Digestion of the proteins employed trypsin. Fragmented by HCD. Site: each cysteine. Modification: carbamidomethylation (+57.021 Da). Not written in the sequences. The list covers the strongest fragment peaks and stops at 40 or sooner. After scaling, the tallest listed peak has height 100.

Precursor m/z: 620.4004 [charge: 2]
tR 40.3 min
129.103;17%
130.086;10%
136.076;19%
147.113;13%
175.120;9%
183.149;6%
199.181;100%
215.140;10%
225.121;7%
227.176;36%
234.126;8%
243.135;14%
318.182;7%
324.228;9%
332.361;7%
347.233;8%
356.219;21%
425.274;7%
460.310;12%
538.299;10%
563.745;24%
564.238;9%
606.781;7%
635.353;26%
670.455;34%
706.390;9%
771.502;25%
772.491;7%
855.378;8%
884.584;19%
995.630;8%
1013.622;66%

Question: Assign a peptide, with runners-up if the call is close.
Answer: IIEITPILSIK
Reliability: 99%
Other possibilities: n/a

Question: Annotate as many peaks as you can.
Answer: a2 199.181; y9 1013.622; b2 227.176; y6 670.455; y7 771.502; b3 356.219; y8 884.584; y1-H2O 129.103; internal IE 243.135; y1 147.113; y4 460.310; y1-NH3 130.086; internal IT 215.140; internal PIL 324.228; y9-H2O 995.630; y3 347.233; internal ITPI 425.274

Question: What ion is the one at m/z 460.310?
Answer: m/z 460.310 is assigned as y4, that is, the last 4 residues (LSIK), charge 1+.